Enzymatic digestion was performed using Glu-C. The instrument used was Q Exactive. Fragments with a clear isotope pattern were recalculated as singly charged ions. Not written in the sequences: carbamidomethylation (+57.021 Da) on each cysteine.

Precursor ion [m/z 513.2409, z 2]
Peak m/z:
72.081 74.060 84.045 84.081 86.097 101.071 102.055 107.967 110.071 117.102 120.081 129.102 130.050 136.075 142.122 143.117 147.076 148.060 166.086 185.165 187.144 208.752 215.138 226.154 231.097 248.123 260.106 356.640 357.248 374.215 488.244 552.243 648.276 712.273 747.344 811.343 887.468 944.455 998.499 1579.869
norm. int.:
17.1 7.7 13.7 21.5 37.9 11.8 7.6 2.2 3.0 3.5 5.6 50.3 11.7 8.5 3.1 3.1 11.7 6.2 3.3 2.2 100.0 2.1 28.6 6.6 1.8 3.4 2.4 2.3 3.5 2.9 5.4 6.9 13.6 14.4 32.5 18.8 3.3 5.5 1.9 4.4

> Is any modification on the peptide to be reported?
Yes, it carries oxidation on M6.

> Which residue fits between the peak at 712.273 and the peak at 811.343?
The observed gap, 99.070, agrees with the residue mass of valine (V), 99.068.

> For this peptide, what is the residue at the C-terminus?
E = glutamate.

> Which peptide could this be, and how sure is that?
TIVCTM(ox)RE, 99%

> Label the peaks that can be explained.
immonium V = 72.081, a1 = 74.060, immonium E-H2O = 84.045, immonium L/I = 86.097, immonium E = 102.055, y1-H2O = 130.050, y1 = 148.060, a2 = 187.144, b2 = 215.138, int VC = 260.106, y5(2+) = 356.640, y4-CH4SO = 488.244, y4 = 552.243, y5-CH4SO = 648.276, y5 = 712.273, y6-CH4SO = 747.344, y6 = 811.343

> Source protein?
AH receptor-interacting protein (AIP, O00170), residues 75 to 82.

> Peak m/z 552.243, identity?
Assignment for m/z 552.243: y4, i.e. the last 4 residues (TMRE), charge 1+.

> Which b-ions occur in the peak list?
b2.

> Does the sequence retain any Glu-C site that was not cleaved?
No missed sites.